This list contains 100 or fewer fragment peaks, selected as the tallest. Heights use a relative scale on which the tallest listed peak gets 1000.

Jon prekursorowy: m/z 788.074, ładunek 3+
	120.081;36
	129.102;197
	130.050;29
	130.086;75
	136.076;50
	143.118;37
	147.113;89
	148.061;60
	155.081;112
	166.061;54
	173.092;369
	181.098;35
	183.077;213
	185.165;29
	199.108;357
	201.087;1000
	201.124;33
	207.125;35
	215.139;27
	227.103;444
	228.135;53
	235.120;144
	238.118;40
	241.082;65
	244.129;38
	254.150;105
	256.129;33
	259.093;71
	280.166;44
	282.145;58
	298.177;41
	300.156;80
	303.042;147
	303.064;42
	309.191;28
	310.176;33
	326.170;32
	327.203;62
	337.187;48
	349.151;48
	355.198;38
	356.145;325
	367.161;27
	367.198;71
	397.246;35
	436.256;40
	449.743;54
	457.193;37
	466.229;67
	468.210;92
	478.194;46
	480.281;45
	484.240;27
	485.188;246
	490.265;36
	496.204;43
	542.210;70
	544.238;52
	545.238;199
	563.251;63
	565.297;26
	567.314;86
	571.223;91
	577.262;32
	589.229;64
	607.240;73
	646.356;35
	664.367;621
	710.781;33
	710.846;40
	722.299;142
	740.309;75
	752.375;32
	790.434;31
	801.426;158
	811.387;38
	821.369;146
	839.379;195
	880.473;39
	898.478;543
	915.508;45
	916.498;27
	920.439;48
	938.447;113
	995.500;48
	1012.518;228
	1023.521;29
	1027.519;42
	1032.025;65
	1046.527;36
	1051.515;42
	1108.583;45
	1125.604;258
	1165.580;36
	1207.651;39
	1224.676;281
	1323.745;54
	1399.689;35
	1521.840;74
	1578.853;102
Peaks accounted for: y1-H2O at 129.10, y1-NH3 at 130.09, imm. Y at 136.08, y1 at 147.11, GP internal at 155.08, a2 at 173.09, PT-H2O internal at 181.10, b2-H2O at 183.08, PT internal at 199.11, b2 at 201.09, TV internal at 201.12, PH-CO internal at 207.13, PE internal at 227.10, LN internal at 228.14, PH internal at 235.12, GPT-H2O internal at 238.12, EE-H2O internal at 241.08, GPT internal at 256.13, EE internal at 259.09, PTV-H2O internal at 280.17, b3-H2O at 282.15, PTV internal at 298.18, b3 at 300.16, y2 at 310.18, VPE internal at 326.17, VLN internal at 327.20, GPTV internal at 355.20, PEE internal at 356.15, y3 at 367.20, PTVV internal at 397.25, y8²⁺ at 449.74, y4 at 480.28, PEEE internal at 485.19, PEEEG internal at 542.21, y5 at 567.31, y6-H2O at 646.36, y6 at 664.37, y7 at 801.43, y8-H2O at 880.47, y8 at 898.48, y9-NH3 at 995.50, y9 at 1012.52, y19-NH3²⁺ at 1023.52, y19²⁺ at 1032.03, y10-NH3 at 1108.58, y10 at 1125.60, y11-NH3 at 1207.65, y11 at 1224.68, y12 at 1323.75, y14 at 1521.84, y15 at 1578.85
Top hit: EAVPEEEGPTVVLNPHPSLGYK
Probability: 99%
Modified residues: none; Calculated mass: 2361.1852 Da; Neutral mass: 2361.200 Da; Cleavage: one end was not made by the enzyme; Order not fixed by the main ion series: E1-A2, P4-E7, P9-T10

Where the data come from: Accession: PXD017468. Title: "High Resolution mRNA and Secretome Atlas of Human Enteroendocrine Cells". The biological source of the sample is Homo sapiens. Sample details: material: organoid conditioned medium; treatment: forskolin; dose: 10 µM; time: 24 h secretion after 5 days differentiation; extract: 10 kDa filtrate, endogenous peptides. Digest: trypsin. Tandem mass spectra were obtained on Q Exactive HF by means of HCD fragmentation.